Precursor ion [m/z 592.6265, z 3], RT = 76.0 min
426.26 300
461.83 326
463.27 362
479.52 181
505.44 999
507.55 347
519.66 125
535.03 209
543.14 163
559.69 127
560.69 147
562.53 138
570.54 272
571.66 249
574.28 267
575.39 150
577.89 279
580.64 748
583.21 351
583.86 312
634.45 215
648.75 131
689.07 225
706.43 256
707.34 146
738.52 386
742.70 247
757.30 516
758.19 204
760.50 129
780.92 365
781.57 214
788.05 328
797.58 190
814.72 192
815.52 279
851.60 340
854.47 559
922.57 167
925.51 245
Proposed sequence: HLTDVN[Deamidated]GIAGYEMQVK
How sure: more likely than not
Other candidates: none close
Measured neutral mass: 1774.858 Da
Peak assignments: b8++ at 426.26 | b9++ at 461.83 | y8++ at 463.27 | y4 at 505.44 | y5 at 634.45 | b7 at 738.52 | y6 at 797.58 | b15++ at 815.52 | b8 at 851.60 | y7 at 854.47 | b9 at 922.57 | y8 at 925.51

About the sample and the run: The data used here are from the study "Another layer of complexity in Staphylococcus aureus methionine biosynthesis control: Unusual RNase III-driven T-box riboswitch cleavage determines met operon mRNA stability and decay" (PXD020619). The sample is from Staphylococcus aureus subsp. aureus str. Newman. Sample conditions: strain: Newman; material: cells; medium: chemically defined medium without methionine; treatment: methionine addition after methionine deprivation; dose: 10 mM methionine; time: 240 min after methionine addition; method: Orbitrap Elite, label-free. Digested with trypsin. The peptide ions were fragmented by CID. Fragment tolerance: 0.5 m/z.